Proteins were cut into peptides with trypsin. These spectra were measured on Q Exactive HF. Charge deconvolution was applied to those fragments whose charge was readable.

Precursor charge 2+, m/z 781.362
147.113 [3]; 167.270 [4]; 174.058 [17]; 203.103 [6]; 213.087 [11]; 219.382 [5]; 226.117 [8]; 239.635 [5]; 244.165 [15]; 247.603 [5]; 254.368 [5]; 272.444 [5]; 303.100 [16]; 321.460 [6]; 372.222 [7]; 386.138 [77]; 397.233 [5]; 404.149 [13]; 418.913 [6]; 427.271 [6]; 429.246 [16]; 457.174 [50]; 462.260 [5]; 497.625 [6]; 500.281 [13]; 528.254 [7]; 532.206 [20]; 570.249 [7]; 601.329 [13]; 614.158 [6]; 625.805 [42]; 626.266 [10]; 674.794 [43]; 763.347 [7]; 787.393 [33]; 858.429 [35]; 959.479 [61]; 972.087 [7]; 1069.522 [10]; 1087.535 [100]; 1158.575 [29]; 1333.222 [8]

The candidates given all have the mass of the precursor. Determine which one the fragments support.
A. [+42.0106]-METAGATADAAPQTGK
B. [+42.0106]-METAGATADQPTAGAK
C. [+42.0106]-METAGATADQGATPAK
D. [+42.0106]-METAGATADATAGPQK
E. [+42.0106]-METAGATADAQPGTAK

Result: D, [+42.0106]-METAGATADATAGPQK. Count of matched b and y ions: 11 for A, 10 for B, 10 for C, 14 for D and 11 for E.

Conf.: 0.99
What each peak is: y12 = 1087.54, b3-H2O = 386.14, y10 = 959.48, b4-H2O = 457.17, y9 = 858.43, y8 = 787.39, y13 = 1158.58, b5 = 532.21, b1 = 174.06, y4 = 429.25, b2 = 303.10, y5 = 500.28, b3 = 404.15, y6 = 601.33, y12-H2O = 1069.52, int(PQ) = 226.12, y3 = 372.22, y1 = 147.11